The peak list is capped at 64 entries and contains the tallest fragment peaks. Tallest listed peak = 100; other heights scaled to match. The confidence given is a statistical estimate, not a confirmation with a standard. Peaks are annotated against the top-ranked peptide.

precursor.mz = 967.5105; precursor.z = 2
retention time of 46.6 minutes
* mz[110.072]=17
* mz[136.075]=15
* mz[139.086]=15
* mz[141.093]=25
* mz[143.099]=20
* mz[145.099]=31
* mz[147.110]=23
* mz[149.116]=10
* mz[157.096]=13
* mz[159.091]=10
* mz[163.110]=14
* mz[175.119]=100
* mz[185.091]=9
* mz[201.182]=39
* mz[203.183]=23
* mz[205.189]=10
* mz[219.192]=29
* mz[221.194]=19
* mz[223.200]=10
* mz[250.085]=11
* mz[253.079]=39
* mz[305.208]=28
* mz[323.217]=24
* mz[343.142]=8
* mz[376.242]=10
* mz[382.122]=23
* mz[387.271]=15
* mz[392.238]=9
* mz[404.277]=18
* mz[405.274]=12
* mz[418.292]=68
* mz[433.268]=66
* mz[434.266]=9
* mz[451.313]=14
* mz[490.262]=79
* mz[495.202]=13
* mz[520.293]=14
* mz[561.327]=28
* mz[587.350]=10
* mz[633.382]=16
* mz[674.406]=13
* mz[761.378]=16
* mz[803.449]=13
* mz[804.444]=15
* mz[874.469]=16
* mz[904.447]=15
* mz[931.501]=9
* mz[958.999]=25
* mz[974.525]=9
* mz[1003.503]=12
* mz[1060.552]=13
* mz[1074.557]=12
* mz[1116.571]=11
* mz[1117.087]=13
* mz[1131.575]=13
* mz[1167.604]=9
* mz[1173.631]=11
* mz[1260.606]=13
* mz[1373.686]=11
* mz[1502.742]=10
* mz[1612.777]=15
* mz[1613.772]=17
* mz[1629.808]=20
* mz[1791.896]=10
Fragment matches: 175.119 y(1)+ +R, 490.262 y(4)+ +LSD, 761.378 y(7)+ +GVD, 874.469 y(8)+ +L, 1003.503 y(9)+ +E, 1131.575 y(10)+ +Q, 1260.606 y(11)+ +E, 1373.686 y(12)+ +L, 433.268 b(1)+ +(+304.21)-Q, 561.327 b(2)+ +Q, 674.406 b(3)+ +L, 803.449 b(4)+ +E, 931.501 b(5)+ +Q, 1060.552 b(6)+ +E, 1173.631 b(7)+ +L, 405.274 a(1)+, 958.999 precursor-NH3++
Rank 1: (+304.21)-QQLEQELGVDLSDR (0.99)
PTMs: an iTRAQ 8-plex tag on the N-terminus; Formula: C74[13C]7H136N23[15N]O30; Precursor error: +0.3 ppm; Share of listed intensity explained: 36%; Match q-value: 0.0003; Taxon: Penaeus vannamei; Order taken from the database: G8-D10, L11-D13

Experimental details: Source species: Penaeus vannamei. Sample conditions: material: hepatopancreas; treatment: white spot syndrome virus infection; time: 12 h post infection. The proteins had been digested by trypsin. Analysis was carried out on Q Exactive HF.